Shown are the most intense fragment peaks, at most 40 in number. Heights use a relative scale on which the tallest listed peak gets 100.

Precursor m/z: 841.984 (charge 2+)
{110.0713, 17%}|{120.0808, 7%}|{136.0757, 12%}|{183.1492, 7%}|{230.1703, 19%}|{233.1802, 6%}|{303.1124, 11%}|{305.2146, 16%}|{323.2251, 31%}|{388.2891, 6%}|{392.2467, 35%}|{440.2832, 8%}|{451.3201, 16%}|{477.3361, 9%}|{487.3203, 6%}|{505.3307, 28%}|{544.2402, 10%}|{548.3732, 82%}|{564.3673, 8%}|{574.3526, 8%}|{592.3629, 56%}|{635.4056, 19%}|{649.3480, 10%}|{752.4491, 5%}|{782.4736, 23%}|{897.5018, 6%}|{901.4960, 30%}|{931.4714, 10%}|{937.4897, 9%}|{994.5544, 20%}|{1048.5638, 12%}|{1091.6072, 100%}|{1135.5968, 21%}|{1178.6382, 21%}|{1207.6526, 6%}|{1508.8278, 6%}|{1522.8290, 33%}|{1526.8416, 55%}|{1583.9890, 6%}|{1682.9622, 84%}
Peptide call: (+304.21)-SISPPDFSPK(+304.21) - 99%
Mods: a TMTpro tag on the N-terminus and a TMTpro tag on K10 | Formula: C65[13C]14H125N13[15N]4O22 | Calculated monoisotopic mass: 1681.9536 Da | Backbone bonds with an ion: 9 of 9 | Residues the ladder does not order: none
Fragment annotation:
451.32 y1
548.37 y2
635.41 y3
782.47 y4
897.50 y5
994.55 y6
1091.61 y7
1178.64 y8
392.25 b1
505.33 b2
592.36 b3
901.50 b6
1048.56 b7
1135.60 b8
487.32 b2-H2O
574.35 b3-H2O
477.34 a2
564.37 a3
1682.96 precursor
544.24 int. PPDFS
120.08 immonium F
305.21 whole tag

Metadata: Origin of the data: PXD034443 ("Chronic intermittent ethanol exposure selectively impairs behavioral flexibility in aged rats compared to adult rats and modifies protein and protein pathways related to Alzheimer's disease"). The biological source of the sample is Rattus norvegicus. The sample: material: hippocampus; time: young adult (8 weeks old at start); tmt mix: ethanol gavage and water gavage rats; fraction: 8. Proteolytic enzyme: trypsin. The mass spectrometer was Q Exactive HF.